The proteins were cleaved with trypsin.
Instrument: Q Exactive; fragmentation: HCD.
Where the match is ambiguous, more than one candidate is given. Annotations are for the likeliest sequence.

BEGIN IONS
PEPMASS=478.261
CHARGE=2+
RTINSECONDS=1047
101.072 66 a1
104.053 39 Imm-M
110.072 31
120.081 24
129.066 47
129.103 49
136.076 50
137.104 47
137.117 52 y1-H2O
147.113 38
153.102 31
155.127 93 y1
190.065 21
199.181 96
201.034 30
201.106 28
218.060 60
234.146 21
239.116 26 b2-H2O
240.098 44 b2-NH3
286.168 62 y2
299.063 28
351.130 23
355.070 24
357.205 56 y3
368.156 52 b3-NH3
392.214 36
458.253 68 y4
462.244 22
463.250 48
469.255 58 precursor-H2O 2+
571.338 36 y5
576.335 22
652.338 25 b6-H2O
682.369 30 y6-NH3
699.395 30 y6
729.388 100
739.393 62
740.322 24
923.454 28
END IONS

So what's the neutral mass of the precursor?
From (m/z − 1.00728) × 2 we get 954.507 Da.

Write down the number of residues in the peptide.
Its length is 8 residues.

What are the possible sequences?
1. QQQLTAMK[Label:13C(6)15N(2)], probability 0.99

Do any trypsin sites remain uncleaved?
Count: 0.

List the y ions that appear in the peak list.
y1, y2, y3, y4, y5 and y6.

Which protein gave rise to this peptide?
Myosin-11 (MYH11, P35749), residues 810 to 817 (other genes whose proteins hold it: 1).

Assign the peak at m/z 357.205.
m/z 357.205 is labelled y3, which refers to the last 3 residues (AMK), charge 1+.